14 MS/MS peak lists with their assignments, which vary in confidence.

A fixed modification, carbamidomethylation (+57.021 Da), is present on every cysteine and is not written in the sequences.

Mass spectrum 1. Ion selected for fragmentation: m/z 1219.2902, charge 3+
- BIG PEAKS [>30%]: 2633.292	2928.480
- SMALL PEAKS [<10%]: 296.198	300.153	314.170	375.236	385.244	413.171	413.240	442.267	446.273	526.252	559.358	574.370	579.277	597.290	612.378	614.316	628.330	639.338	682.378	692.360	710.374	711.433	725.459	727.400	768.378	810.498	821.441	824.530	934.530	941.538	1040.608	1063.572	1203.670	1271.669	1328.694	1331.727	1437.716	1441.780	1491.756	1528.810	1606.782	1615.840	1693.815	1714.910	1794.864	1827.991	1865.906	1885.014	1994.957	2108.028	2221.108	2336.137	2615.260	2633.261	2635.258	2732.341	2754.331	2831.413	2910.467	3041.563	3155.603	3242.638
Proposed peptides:
  LAEVSNLPVVPAEDLIEATSDCGAYVMVHSALKR as its M+1 isotope 99%
Monoisotopic mass: 3653.8433 Da
Intensity explained: 69%
Ions assigned: 574.370 = y5; 711.433 = y6 +H; 810.498 = y7 +V; 941.538 = y8 +M; 1040.608 = y9 +V; 1203.670 = y10 +Y; 1331.727 = y12 +GA; 1491.756 = y13 +C; 1606.782 = y14 +D; 1693.815 = y15 +S; 1794.864 = y16 +T; 1865.906 = y17 +A; 1994.957 = y18 +E; 2108.028 = y19 +I; 2221.108 = y20 +L; 2336.137 = y21 +D; 2633.261 = y24 +PAE; 2732.341 = y25 +V; 2831.413 = y26 +V; 2928.480 = y27 +P; 3041.563 = y28 +L; 3155.603 = y29 +N; 3242.638 = y30 +S; 314.170 = b3 +LAE; 413.240 = b4 +V; 614.316 = b6 +SN; 727.400 = b7 +L; 2615.260 = b25; 2910.467 = y27-H2O; 597.290 = b6-NH3; 710.374 = b7-NH3; 385.244 = a4; 296.198 = int. PVV; 300.153 = int. AEV; 413.171 = int. PAED; 526.252 = int. PAEDL; 639.338 = int. PAEDLI

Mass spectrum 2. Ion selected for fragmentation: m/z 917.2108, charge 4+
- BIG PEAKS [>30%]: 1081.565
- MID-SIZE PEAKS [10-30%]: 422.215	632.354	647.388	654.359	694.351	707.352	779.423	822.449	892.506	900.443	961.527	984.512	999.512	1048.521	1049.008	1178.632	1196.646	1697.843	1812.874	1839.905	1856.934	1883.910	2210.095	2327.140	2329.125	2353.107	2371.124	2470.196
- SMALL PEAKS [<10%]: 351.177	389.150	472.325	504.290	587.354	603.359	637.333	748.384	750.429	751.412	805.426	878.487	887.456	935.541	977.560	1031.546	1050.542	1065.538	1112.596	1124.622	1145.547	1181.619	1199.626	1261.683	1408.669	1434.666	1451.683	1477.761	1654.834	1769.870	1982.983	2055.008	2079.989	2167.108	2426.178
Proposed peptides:
  QILDANPALNFVCIDVANGYSEHFVQFVSK[Carbamyl]AR 30%
Ions assigned: 504.290 = y4; 603.359 = y5 +V; 750.429 = y6 +F; 878.487 = y7 +Q; 977.560 = y8 +V; 1124.622 = y9 +F; 1261.683 = y10 +H; 1477.761 = y12 +SE; 1697.843 = y14 +GY; 1049.008 = y18(2+); 2210.095 = y19 +I; 2079.989 = y18-NH3; 2353.107 = y20-NH3; 637.333 = b6-H2O; 805.426 = b8-H2O

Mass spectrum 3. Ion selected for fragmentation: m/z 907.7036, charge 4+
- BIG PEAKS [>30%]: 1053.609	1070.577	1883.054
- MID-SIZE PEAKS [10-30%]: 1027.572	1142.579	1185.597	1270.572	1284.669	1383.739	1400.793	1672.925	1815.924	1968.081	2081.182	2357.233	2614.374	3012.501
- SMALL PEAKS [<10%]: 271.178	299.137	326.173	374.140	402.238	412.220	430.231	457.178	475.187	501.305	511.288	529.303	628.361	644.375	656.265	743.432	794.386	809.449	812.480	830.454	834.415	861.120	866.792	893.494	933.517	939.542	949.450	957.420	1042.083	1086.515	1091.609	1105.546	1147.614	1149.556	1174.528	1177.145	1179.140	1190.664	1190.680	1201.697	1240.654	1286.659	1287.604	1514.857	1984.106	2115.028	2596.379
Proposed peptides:
  LAEGPFPEHYEPM[Oxidation]ETPLGTNPLHPNVVSSPVVR as its M+1 isotope 90%
Monoisotopic mass: 3625.7875 Da
Intensity explained: 43%
Ions assigned: 644.375 = y6; 743.432 = y7 +V; 1053.609 = y10 +PNV; 1190.664 = y11 +H; 1400.793 = y13 +PL; 1514.857 = y14 +N; 1672.925 = y16 +GT; 893.494 = y17(2+) +L; 1883.054 = y18 +P; 628.361 = y18(3+); 1984.106 = y19 +T; 2357.233 = y22 +PM[Oxidation]E; 1179.140 = y22(2+); 3012.501 = y27; 1270.572 = b11; 1287.604 = b23(2+); 939.542 = y9-NH3; 933.517 = y18-NH3(2+); 374.140 = int. EPM[Oxidation]; 475.187 = int. PM[Oxidation]ET; 656.265 = int. PEHYE

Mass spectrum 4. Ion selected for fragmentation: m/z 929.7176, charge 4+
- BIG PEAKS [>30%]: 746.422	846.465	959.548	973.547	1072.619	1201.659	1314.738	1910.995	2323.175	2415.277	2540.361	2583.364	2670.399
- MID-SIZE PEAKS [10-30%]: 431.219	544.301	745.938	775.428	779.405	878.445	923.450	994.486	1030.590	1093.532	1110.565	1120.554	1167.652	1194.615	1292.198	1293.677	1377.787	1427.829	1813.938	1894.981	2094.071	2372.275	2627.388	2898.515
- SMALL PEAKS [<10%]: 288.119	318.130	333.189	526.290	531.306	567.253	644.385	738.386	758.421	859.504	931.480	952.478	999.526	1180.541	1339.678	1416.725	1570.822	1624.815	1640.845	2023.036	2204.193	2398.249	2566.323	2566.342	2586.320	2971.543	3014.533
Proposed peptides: not identified

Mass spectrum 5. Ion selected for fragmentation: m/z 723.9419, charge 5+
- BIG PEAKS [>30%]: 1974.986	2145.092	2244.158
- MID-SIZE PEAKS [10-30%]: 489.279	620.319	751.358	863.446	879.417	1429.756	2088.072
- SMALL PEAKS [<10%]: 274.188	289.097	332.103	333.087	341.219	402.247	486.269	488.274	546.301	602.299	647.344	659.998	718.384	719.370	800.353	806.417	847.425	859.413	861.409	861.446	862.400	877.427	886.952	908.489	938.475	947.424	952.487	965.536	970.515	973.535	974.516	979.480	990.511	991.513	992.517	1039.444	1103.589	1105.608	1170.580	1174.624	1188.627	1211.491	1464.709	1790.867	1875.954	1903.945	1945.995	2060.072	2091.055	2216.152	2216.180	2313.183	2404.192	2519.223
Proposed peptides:
  VRDEFETFFHRPQTLALGVCN[Deamidated]GCQMMSNLR as its M+1 isotope 90%
Monoisotopic mass: 3613.6687 Da
Intensity explained: 71%
Protein match: Phosphoribosylformylglycinamidine synthase (purL, A0A330GIM3)
Location: 1116-1145
Ions assigned: 402.247 = y3 +NLR; 489.279 = y4 +S; 620.319 = y5 +M; 751.358 = y6 +M; 879.417 = y7 +Q; 1039.444 = y8 +C; 1211.491 = y10 +N[Deamidated]G; 1464.709 = b11; 1790.867 = b14 +PQT; 1903.945 = b15 +L; 952.487 = b15(2+); 1974.986 = b16 +A; 2088.072 = b17 +L; 2145.092 = b18 +G; 2244.158 = b19 +V; 2404.192 = b20 +C; 2519.223 = b21 +N[Deamidated]; 859.413 = b22(3+) +G; 861.409 = y7-H2O; 862.400 = y7-NH3; 979.480 = b16-NH3(2+); 1875.954 = a15; 2060.072 = a17; 2216.180 = a19; 289.097 = int. CQ; 333.087 = int. CN[Deamidated]G; 341.219 = int. ALGV

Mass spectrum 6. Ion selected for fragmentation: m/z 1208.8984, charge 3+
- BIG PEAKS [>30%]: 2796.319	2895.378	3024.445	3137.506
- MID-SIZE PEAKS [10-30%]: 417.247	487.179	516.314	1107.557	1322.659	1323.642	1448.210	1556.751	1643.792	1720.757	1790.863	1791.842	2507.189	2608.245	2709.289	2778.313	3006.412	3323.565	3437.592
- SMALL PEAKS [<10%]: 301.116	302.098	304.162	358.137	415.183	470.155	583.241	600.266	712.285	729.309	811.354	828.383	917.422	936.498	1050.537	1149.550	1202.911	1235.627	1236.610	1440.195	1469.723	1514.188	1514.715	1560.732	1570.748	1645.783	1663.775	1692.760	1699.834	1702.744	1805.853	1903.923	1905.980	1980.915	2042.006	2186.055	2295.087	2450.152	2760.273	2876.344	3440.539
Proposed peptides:
  NADGELEVSTTGHQGSHIFSSFSQGNCFIVLER as its M+1 isotope 99%
Monoisotopic mass: 3622.6747 Da
Intensity explained: 88%
Ions assigned: 304.162 = y2 +ER; 417.247 = y3 +L; 516.314 = y4 +V; 936.498 = y7 +CFI; 1050.537 = y8 +N; 1107.557 = y9 +G; 1235.627 = y10 +Q; 1322.659 = y11 +S; 1469.723 = y12 +F; 1556.751 = y13 +S; 1643.792 = y14 +S; 1790.863 = y15 +F; 1903.923 = y16 +I; 2450.152 = y21; 2507.189 = y22 +G; 2608.245 = y23 +T; 2709.289 = y24 +T; 2796.319 = y25 +S; 2895.378 = y26 +V; 1448.210 = y26(2+); 3024.445 = y27 +E; 3137.506 = y28 +L; 3323.565 = y30 +GE; 301.116 = b3 +NAD; 358.137 = b4 +G; 487.179 = b5 +E; 600.266 = b6 +L; 729.309 = b7 +E; 828.383 = b8 +V; 1720.757 = b17; 917.422 = b18(2+) +I; 1980.915 = b19 +F; 2295.087 = y20-H2O; 2778.313 = y25-H2O; 3006.412 = y27-H2O; 1560.732 = y28-NH3(2+); 470.155 = b5-NH3; 583.241 = b6-NH3; 712.285 = b7-NH3; 811.354 = b8-NH3; 1702.744 = b17-H2O; 1692.760 = a17; 1202.911 = prec-NH3(3+); 302.098 = int. DGE; 415.183 = int. DGEL; 1236.610 = y10 isotope; 1323.642 = y11 isotope; 1791.842 = y15 isotope

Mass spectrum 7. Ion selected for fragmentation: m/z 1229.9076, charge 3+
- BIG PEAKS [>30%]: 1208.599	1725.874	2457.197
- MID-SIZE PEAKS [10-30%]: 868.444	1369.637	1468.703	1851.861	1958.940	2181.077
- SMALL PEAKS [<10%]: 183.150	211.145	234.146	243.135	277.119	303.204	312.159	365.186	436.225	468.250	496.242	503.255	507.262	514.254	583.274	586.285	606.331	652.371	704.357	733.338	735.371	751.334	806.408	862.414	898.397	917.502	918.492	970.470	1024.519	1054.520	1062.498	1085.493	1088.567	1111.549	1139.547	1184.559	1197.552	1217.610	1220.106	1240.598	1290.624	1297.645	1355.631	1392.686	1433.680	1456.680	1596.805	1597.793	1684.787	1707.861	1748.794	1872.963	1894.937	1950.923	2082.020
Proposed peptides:
  EVTTTPLAADDWEGIEPIYETM[Oxidation]PGWSETTFGVK as its M+1 isotope 90%
Monoisotopic mass: 3685.7022 Da
Intensity explained: 32%
Protein match: Adenylosuccinate synthetase (purA, A0A144JD77)
Location: 369-401
Ions assigned: 303.204 = y3 +GVK; 652.371 = y6 +TTF; 868.444 = y8 +SE; 1054.520 = y9 +W; 1111.549 = y10 +G; 1208.599 = y11 +P; 1355.631 = y12 +M[Oxidation]; 1456.680 = y13 +T; 1748.794 = y15 +YE; 1958.940 = y17 +PI; 1392.686 = y13-CH4SO; 1684.787 = y15-CH4SO; 1894.937 = y17-CH4SO; 312.159 = b3-H2O; 514.254 = b5-H2O; 468.250 = int. PLAAD; 503.255 = int. EPIY; 583.274 = int. PLAADD; 751.334 = int. PIYETM[Oxidation]

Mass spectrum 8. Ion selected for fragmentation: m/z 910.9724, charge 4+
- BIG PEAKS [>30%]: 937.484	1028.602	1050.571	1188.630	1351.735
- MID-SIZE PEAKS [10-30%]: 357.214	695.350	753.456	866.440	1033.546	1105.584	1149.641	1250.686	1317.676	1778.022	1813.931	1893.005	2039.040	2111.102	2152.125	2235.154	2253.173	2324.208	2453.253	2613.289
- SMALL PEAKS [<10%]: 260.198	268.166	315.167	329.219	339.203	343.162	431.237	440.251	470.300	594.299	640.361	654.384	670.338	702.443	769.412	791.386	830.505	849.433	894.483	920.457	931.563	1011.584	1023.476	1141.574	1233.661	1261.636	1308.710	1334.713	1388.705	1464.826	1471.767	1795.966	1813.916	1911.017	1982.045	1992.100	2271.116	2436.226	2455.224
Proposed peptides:
  GN[Deamidated]AVGLSLGFSHPVEHPLPAGITAECPTQTEIVLK 85%
Monoisotopic mass: 3639.8607 Da
Precursor error: -0.1 ppm
Intensity explained: 45%
Protein match: Large ribosomal subunit protein uL6 (rplF, A0ABD0BZV8)
Location: 100-134
Ions assigned: 260.198 = y2 +LK; 702.443 = y6; 830.505 = y7 +Q; 1028.602 = y9 +PT; 1188.630 = y10 +C; 1317.676 = y11 +E; 1388.705 = y12 +A; 343.162 = b4; 1141.574 = b12; 1813.916 = b18; 2039.040 = b21 +PAG; 2152.125 = b22 +I; 2253.173 = b23 +T; 2324.208 = b24 +A; 2453.253 = b25 +E; 2613.289 = b26 +C; 1011.584 = y9-NH3; 1471.767 = y13-H2O; 2235.154 = b23-H2O; 2436.226 = b25-NH3; 315.167 = a4; 339.203 = int. LPAG; 357.214 = int. VGLS; 440.251 = int. PAGIT; 670.338 = int. PTQTEI

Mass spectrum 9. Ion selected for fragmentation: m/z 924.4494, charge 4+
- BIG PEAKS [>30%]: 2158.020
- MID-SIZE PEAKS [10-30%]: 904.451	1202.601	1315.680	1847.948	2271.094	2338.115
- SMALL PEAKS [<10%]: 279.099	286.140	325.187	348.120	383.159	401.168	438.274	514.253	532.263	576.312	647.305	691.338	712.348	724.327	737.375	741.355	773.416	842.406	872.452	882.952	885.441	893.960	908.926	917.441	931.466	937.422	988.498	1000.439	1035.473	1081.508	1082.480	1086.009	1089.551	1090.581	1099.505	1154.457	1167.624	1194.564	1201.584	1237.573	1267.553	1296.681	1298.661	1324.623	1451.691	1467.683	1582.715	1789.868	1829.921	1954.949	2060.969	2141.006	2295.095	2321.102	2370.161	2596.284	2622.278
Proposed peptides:
  VGNQENVTEQPQVIPPFAQQSEDRPVDDSVNTR as its M+1 isotope 90%
Monoisotopic mass: 3692.7667 Da
Intensity explained: 53%
Protein match: Uncharacterized protein (HWQ14_14685, A0A7H8UG53)
Location: 315-347
Ions assigned: 576.312 = y5; 691.338 = y6 +D; 908.926 = y16(2+); 2060.969 = y18 +PF; 2158.020 = y19 +P; 2271.094 = y20 +I; 2370.161 = y21 +V; 741.355 = b7; 842.406 = b8 +T; 1099.505 = b10 +EQ; 1324.623 = b12 +PQ; 2141.006 = y19-NH3; 724.327 = b7-NH3; 1082.480 = b10-NH3; 325.187 = int. PQV; 438.274 = int. PQVI

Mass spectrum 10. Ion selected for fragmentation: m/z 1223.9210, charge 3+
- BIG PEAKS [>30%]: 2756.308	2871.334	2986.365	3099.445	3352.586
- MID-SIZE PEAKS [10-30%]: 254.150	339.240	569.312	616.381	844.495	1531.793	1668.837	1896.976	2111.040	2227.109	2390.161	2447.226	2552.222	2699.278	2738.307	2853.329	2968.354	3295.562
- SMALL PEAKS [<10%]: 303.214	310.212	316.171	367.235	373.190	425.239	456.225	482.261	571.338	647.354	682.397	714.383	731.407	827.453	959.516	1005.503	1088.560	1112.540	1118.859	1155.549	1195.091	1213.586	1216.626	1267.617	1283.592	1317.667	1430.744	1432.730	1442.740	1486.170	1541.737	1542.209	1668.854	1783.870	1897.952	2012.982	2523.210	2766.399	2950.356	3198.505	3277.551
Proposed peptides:
  MAIGPVIDN[Deamidated]GFYYDVDLDHTLTQEDIDALEKR as its M+2 isotope 90%
Monoisotopic mass: 3666.7400 Da
Intensity explained: 78%
Ions assigned: 303.214 = y2 +KR; 616.381 = y5 +ALE; 731.407 = y6 +D; 844.495 = y7 +I; 959.516 = y8 +D; 1088.560 = y9 +E; 1216.626 = y10 +Q; 1317.667 = y11 +T; 1430.744 = y12 +L; 1531.793 = y13 +T; 1668.854 = y14 +H; 1783.870 = y15 +D; 1896.976 = y16 +L; 2111.040 = y18 +VD; 1195.091 = y20(2+) +YD; 2552.222 = y21 +Y; 2699.278 = y22 +F; 2756.308 = y23 +G; 2871.334 = y24 +N[Deamidated]; 2986.365 = y25 +D; 3099.445 = y26 +I; 3198.505 = y27 +V; 3295.562 = y28 +P; 3352.586 = y29 +G; 316.171 = b3 +MAI; 373.190 = b4 +G; 569.312 = b6 +PV; 682.397 = b7 +I; 714.383 = y6-NH3; 827.453 = y7-NH3; 1267.617 = y21-H2O(2+); 2738.307 = y23-H2O; 2853.329 = y24-H2O; 2968.354 = y25-H2O; 3277.551 = y28-H2O; 254.150 = int. GPV; 310.212 = int. PVI; 367.235 = int. IGPV; 425.239 = int. PVID; 1897.952 = y16 isotope

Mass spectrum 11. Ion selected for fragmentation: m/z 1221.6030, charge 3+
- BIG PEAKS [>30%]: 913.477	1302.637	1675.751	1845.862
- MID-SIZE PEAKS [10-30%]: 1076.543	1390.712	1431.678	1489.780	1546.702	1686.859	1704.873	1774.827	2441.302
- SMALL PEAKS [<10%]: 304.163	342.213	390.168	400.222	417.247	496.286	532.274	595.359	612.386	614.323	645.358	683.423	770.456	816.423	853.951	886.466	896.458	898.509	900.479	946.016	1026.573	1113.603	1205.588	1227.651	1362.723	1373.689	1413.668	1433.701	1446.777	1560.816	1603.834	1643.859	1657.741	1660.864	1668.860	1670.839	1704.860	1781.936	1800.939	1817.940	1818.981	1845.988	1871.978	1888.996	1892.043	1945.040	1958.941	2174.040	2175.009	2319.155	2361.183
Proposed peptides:
  KGGVK[Carbamyl]VASGAGASNYVNTIAVEDEPEYPGNLDLER 90%
Monoisotopic mass: 3661.7860 Da
Precursor error: +0.3 ppm
Intensity explained: 88%
Ions assigned: 304.163 = y2 +ER; 417.247 = y3 +L; 532.274 = y4 +D; 645.358 = y5 +L; 816.423 = y7 +GN; 913.477 = y8 +P; 1076.543 = y9 +Y; 1205.588 = y10 +E; 1302.637 = y11 +P; 1431.678 = y12 +E; 1546.702 = y13 +D; 1675.751 = y14 +E; 1774.827 = y15 +V; 1845.862 = y16 +A; 1958.941 = y17 +I; 2174.040 = y19 +NT; 342.213 = b4; 612.386 = b6 +K[Carbamyl]V; 683.423 = b7 +A; 770.456 = b8 +S; 898.509 = b10 +GA; 1026.573 = b12 +GA; 1113.603 = b13 +S; 1227.651 = b14 +N; 614.323 = b14(2+); 1390.712 = b15 +Y; 1489.780 = b16 +V; 1603.834 = b17 +N; 1704.860 = b18 +T; 1817.940 = b19 +I; 1888.996 = b20 +A; 2361.183 = b24; 400.222 = y3-NH3; 896.458 = y8-NH3; 1413.668 = y12-H2O; 1657.741 = y14-H2O; 496.286 = b5-NH3; 595.359 = b6-NH3; 1373.689 = b15-NH3; 1686.859 = b18-H2O; 1800.939 = b19-NH3; 900.479 = b19-H2O(2+); 1871.978 = b20-NH3; 1362.723 = a15; 390.168 = int. PEY; 2175.009 = y19 isotope

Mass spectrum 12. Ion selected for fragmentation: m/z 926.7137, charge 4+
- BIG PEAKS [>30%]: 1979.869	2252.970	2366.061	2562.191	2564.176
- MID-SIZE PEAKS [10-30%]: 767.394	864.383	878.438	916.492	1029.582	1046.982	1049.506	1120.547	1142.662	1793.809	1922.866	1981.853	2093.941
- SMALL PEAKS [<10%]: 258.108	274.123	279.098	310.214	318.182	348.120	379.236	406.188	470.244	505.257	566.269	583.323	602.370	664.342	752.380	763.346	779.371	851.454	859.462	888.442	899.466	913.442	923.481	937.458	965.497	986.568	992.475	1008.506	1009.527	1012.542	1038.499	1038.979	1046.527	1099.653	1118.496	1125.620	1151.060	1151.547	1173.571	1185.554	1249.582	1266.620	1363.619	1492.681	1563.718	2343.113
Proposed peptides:
  FAVLK[Carbamyl]EQGLIPVLCIGETEAENEAGKTEEVCAR 90%
Monoisotopic mass: 3702.8233 Da
Precursor error: +0.6 ppm
Intensity explained: 68%
Protein match: Triosephosphate isomerase (tpiA, Q9Z6B9)
Location: 113-145
Ions assigned: 406.188 = y3 +CAR; 505.257 = y4 +V; 763.346 = y6 +EE; 864.383 = y7 +T; 992.475 = y8 +K; 1049.506 = y9 +G; 1120.547 = y10 +A; 1249.582 = y11 +E; 1363.619 = y12 +N; 1492.681 = y13 +E; 1563.718 = y14 +A; 1793.809 = y16 +TE; 1922.866 = y17 +E; 1979.869 = y18 +G; 1046.982 = y19(2+) +I; 2252.970 = y20 +C; 2366.061 = y21 +L; 2562.191 = y23 +PV; 318.182 = b3 +FAV; 602.370 = b5 +LK[Carbamyl]; 859.462 = b7 +EQ; 916.492 = b8 +G; 1029.582 = b9 +L; 1142.662 = b10 +I; 1118.496 = y20-NH3(2+); 899.466 = b8-NH3; 1012.542 = b9-NH3; 1125.620 = b10-NH3; 258.108 = int. EQ; 274.123 = int. LC; 310.214 = int. IPV; 470.244 = int. PVLC; 583.323 = int. PVLCI

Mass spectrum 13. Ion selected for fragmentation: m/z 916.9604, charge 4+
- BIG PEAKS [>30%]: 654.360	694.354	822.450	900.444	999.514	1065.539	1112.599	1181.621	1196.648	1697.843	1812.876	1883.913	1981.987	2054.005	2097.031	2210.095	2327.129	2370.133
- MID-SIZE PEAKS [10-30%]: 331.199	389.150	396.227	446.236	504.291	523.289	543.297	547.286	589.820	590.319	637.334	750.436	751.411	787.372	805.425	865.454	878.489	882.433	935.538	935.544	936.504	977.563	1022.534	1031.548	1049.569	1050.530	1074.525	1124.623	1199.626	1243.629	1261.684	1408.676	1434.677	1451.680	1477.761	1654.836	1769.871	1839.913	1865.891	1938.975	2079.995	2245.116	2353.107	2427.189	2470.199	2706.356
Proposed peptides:
  QILNANPALNFVCIDVANGYSEHFVQFVSK[Carbamyl]AR 80%
Ions assigned: 504.291 = y4; 750.436 = y6 +FV; 878.489 = y7 +Q; 977.563 = y8 +V; 1124.623 = y9 +F; 1261.684 = y10 +H; 1477.761 = y12 +SE; 1697.843 = y14 +GY; 1981.987 = y17 +VAN; 2097.031 = y18 +D; 2210.095 = y19 +I; 2370.133 = y20 +C; 654.360 = b6; 751.411 = b7 +P; 822.450 = b8 +A; 935.538 = b9 +L; 1049.569 = b10 +N; 1196.648 = b11 +F; 1865.891 = y16-NH3; 2079.995 = y18-NH3; 2353.107 = y20-NH3; 523.289 = b5-NH3; 637.334 = b6-NH3; 805.425 = b8-NH3; 389.150 = int. CID; 396.227 = int. NPAL; 446.236 = int. ALNF; 543.297 = int. PALNF

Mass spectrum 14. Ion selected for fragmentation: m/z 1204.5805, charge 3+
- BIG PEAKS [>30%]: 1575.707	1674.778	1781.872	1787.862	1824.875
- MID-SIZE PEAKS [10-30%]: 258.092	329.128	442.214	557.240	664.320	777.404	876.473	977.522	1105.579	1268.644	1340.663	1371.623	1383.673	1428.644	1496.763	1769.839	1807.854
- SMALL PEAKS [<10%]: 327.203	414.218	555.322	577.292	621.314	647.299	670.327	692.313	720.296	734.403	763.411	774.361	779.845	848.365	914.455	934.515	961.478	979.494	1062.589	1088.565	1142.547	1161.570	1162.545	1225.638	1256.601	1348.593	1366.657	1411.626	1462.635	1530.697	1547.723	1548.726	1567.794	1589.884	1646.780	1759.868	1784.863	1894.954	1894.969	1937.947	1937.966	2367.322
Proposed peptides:
  VNLIGEHTDYNDGFVLPCAIDYQTVISCAK[Carbamyl]R 90%
Monoisotopic mass: 3610.7185 Da
Precursor error: +0.3 ppm
Intensity explained: 79%
Protein match: Galactokinase (galK, A0A7H8UJ71)
Location: 29-59
Ions assigned: 577.292 = y4; 664.320 = y5 +S; 777.404 = y6 +I; 876.473 = y7 +V; 977.522 = y8 +T; 1105.579 = y9 +Q; 1268.644 = y10 +Y; 1383.673 = y11 +D; 1496.763 = y12 +I; 1567.794 = y13 +A; 1824.875 = y15 +PC; 1937.966 = y16 +L; 327.203 = b3 +VNL; 763.411 = b7; 979.494 = b9 +TD; 1142.547 = b10 +Y; 1256.601 = b11 +N; 1371.623 = b12 +D; 1428.644 = b13 +G; 1575.707 = b14 +F; 1674.778 = b15 +V; 1787.862 = b16 +L; 647.299 = y5-NH3; 1807.854 = y15-NH3; 961.478 = b9-H2O; 1411.626 = b13-NH3; 779.845 = b14-NH3(2+); 1769.839 = b16-H2O; 1547.723 = a14; 1646.780 = a15; 1759.868 = a16; 258.092 = int. PC; 329.128 = int. PCA; 442.214 = int. LPCA; 557.240 = int. PCAID; 720.296 = int. PCAIDY; 1548.726 = a14 isotope

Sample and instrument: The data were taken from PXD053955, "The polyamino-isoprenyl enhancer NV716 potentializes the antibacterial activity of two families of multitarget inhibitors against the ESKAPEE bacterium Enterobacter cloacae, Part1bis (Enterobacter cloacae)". This one is from Enterobacter cloacae. Sample details: strain: ATCC 23355; material: cell lysate; extract: streptavidin enrichment of click-labelled proteins. The peptides result from digestion with trypsin. Measurements were performed with Q Exactive Plus as the instrument. Multiply charged fragments may be listed at their singly charged m/z, since the data were charge-deconvoluted.